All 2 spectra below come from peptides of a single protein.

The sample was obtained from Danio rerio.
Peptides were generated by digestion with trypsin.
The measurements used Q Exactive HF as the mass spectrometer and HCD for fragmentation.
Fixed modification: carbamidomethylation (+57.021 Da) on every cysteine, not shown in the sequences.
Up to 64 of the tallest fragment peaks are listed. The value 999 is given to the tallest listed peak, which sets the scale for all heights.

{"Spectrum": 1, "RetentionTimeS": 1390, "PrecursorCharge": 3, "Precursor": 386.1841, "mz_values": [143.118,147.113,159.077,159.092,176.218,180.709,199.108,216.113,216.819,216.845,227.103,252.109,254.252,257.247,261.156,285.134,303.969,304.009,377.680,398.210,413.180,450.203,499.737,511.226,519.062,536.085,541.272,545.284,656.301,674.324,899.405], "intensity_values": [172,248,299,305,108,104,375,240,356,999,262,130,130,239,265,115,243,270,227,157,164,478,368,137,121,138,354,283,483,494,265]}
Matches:
* SAVGWDHQEK [very high, 99%]
Matched peaks: 147.113: y1; 541.272: y4; 656.301: y5; 899.405: y7; 450.203: y7^2; 499.737: y8^2; 159.077: b2; 413.180: y6-NH3^2; 159.092: imm W

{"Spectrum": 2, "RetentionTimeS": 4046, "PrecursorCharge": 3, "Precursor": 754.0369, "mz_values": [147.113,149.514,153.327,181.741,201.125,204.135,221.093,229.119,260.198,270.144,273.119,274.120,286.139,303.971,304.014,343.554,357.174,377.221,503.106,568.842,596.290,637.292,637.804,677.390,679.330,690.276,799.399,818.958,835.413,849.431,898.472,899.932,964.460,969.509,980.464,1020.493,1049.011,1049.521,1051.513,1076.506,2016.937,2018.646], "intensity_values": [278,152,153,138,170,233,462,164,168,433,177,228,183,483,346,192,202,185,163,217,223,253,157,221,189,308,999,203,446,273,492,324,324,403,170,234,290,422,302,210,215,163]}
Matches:
* YGLQEDRVDQSAVGFEYVGK [very high, 99%]
Matched peaks: 147.113: y1; 204.135: y2; 799.399: y7; 898.472: y8; 969.509: y9; 835.413: y15^2; 899.932: y16^2; 1020.493: y18^2; 1049.011: y19^2; 221.093: b2; 1076.506: b9; 637.292: b11-H2O^2; 1049.521: y19^2 iso1

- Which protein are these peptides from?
  Src substrate cortactin (cttn, A0AB13ABE6).

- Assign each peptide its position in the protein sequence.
  YGLQEDRVDQSAVGFEYVGK (124-143), SAVGWDHQEK (245-254).

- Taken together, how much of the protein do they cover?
  Coverage 6% (30/467 residues).